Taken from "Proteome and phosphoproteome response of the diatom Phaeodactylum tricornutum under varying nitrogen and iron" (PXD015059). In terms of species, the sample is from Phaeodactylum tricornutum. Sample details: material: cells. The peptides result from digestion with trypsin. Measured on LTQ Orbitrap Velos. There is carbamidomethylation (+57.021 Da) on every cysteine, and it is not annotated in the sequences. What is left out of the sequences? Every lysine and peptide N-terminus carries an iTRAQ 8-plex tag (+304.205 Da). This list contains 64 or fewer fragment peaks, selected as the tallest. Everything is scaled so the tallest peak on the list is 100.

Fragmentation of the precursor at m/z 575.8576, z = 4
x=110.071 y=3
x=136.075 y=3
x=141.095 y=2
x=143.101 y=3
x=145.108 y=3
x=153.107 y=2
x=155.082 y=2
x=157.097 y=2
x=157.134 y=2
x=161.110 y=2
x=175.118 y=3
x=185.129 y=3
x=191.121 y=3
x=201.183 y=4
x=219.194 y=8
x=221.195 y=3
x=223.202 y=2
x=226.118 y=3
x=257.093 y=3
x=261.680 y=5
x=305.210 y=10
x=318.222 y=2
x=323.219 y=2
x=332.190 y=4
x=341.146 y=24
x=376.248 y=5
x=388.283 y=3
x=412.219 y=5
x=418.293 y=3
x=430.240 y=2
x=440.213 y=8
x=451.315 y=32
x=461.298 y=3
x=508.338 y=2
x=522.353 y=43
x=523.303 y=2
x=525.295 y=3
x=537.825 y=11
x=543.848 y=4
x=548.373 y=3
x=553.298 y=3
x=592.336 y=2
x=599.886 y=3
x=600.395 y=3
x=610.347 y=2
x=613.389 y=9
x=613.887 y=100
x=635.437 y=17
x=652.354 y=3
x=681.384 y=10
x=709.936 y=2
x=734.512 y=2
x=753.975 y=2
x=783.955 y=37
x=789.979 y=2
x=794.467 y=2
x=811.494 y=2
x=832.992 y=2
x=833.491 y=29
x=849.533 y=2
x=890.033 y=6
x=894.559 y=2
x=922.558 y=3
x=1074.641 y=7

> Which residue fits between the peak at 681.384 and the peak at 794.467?
The spacing of 113.083 matches leucine or isoleucine (L/I), whose residue mass is 113.084.

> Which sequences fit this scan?
#1 AFSALKPGADVLAK	confident, 99%

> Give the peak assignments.
155.082	PG internal
157.134	AL-28 internal
185.129	AL internal
226.118	PGA internal
261.680	y2^2
305.210	whole tag
318.222	y3^2
341.146	PGAD internal
376.248	b1
440.213	PGADV internal
451.315	y1
522.353	y2
537.825	y8^2
553.298	PGADVL internal
592.336	b3-18
610.347	b3
613.887	b6^2
635.437	y3
681.384	b4
753.975	y9^2
783.955	b10^2
794.467	b5
833.491	b11^2
849.533	y5
890.033	b12^2
1074.641	y8

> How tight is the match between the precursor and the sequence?
The m/z should be 575.8581 in theory, so the error is -0.8 ppm.